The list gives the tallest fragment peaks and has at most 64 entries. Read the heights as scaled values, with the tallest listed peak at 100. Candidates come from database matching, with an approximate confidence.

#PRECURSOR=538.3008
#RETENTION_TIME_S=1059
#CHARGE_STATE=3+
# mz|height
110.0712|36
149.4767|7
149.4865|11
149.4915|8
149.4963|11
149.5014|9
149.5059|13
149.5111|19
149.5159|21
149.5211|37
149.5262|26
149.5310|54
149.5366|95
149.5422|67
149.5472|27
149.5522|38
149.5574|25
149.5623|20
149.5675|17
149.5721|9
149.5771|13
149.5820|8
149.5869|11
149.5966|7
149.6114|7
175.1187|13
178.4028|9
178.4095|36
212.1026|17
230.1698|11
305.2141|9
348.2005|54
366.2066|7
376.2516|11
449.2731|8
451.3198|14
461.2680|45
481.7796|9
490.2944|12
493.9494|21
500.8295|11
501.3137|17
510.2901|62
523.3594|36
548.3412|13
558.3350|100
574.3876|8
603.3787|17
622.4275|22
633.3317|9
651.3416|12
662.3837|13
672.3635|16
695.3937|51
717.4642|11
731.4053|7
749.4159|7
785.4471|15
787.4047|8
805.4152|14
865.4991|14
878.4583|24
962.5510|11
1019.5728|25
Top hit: [TMTpro]-AW[Dioxidation]GPGLHGGIVGR (probable)
Formula: C66[13C]7H114N20[15N]2O19; Explained intensity: 34%; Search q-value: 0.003; Residues whose order the peaks leave open: G9-G12
Annotated peaks:
| m/z | ion |
|---|---|
| 558.3350 | y6 |
| 510.2901 | y11++ |
| 348.2005 | y7++ |
| 695.3937 | y7 |
| 110.0712 | immonium H |
| 1019.5728 | y11 |
| 212.1026 | internal GPG |
| 501.3137 | y5 |
| 805.4152 | b5 |
| 865.4991 | y9 |
| 175.1187 | y1 |
| 651.3416 | b3 |
| 376.2516 | b1 |
| 962.5510 | y10 |
| 481.7796 | y10++ |
| 633.3317 | b3-H2O |
| 305.2141 | whole tag |
| 787.4047 | b5-H2O |

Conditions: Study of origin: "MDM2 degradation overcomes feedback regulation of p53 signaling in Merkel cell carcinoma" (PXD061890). Organism(s): Homo sapiens. The proteins were cleaved with trypsin. For these measurements the instrument was Orbitrap Fusion Lumos and fragmentation was done by HCD.